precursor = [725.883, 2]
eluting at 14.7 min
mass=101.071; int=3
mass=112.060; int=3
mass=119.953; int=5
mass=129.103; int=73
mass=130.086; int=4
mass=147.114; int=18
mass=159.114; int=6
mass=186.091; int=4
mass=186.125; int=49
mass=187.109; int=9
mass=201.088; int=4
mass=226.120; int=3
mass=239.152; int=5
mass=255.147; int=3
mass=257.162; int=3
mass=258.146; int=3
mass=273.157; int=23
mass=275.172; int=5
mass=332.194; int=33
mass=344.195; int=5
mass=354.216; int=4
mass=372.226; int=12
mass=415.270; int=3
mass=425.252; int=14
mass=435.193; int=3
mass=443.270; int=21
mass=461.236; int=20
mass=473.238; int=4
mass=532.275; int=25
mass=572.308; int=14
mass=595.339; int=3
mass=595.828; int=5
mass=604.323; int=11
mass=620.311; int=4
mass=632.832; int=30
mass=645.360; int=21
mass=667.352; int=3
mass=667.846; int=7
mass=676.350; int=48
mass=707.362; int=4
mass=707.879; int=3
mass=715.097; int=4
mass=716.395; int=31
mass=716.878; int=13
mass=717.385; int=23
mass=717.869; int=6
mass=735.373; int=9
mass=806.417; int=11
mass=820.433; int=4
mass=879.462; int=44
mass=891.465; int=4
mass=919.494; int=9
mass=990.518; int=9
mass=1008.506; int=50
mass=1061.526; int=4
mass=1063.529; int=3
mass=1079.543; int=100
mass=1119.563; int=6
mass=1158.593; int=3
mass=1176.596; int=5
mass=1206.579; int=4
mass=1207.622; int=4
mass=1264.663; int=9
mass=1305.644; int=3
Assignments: y1 +K at 147.114, y2 +Q at 275.172, y3 +G at 332.194, y4 +E at 461.236, y5 +A at 532.275, y6 +L at 645.360, y7 +A at 716.395, y8 +Y at 879.462, y9 +E at 1008.506, y10 +A at 1079.543, y11^2+ +K at 604.323, y12 +G at 1264.663, y12^2+ at 632.832, y13^2+ +S at 676.350, b2 +VS at 187.109, b4 +GK at 372.226, b6 +AE at 572.308, b7 +Y at 735.373, b9 +AL at 919.494, b11 +AE at 1119.563, b12 +G at 1176.596, y1-H2O at 129.103, y1-NH3 at 130.086, y2-H2O at 257.162, y2-NH3 at 258.146, y10-H2O at 1061.526, y13-H2O^2+ at 667.352, b3-H2O at 226.120, b4-H2O at 354.216, b5-H2O at 425.252, b12-H2O at 1158.593, a2 at 159.114, precursor-H2O^2+ at 716.878, int GK at 186.125, int AE at 201.088, int SGK-H2O at 255.147, int SGK at 273.157, int SGKA at 344.195, int AEYA at 435.193, immonium Q at 101.071
Rank 1: VSGKAEYALAEGQK, firm
Modifications: none; Share of listed intensity explained: 83%; Bond coverage: 13 of 13; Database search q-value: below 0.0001; Precursor neutral mass: 1449.751 Da; Residues whose order the peaks leave open: none

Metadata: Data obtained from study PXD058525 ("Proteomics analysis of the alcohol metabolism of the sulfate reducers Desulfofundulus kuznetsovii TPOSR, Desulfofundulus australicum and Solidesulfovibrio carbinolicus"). Sample conditions: material: cells; genotype: wild type; treatment: electron donor: methanol; dose: 20 mM; medium: sulfate basal medium with cobalt and vitamin B12; time: mid-exponential phase. Enzymatic digestion was performed using trypsin. Setup: Orbitrap Exploris 480, HCD.